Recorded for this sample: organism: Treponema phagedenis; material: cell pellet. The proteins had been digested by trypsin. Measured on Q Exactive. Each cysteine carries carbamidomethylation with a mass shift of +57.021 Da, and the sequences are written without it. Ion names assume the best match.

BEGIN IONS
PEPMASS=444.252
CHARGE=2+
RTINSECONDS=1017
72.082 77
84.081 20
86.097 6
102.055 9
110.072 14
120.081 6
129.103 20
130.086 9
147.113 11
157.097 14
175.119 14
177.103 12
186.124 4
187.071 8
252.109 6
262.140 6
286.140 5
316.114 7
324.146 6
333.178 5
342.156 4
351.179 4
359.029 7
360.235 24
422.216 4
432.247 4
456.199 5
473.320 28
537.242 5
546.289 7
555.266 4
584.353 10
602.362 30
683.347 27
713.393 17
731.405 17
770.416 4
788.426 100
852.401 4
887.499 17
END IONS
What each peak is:
175.119  y1 +R
360.235  y3 +GK
473.320  y4 +I
602.362  y5 +E
731.405  y6 +E
788.426  y7 +G
157.097  b2 +VG
286.140  b3 +E
584.353  y5-H2O
770.416  y7-H2O
129.103  a2
887.499  precursor
186.124  int. GK
187.071  int. GE
316.114  int. GEE
72.082  Imm-V
84.081  Imm-K-NH3
86.097  Imm-L/I
102.055  Imm-E
Rank 1: VGEEIGKR
Probability: 99%
Chemical formula: C37H66N12O13; Bonds covered: 6 of 7; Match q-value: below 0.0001; From protein: Large ribosomal subunit protein uL18 (rplR, A0A0B7H2R4); Neutral mass: 886.489 Da; Stretches of unproven order: G6-K7
Further peaks fit a co-eluting peptide: GFHNVADK/2 at m/z 444.22, with y1 147.113, y2 262.140, y3 333.178, b3 342.156, y4 432.247, b4 456.199, y5 546.289, b5 555.266, y6 683.347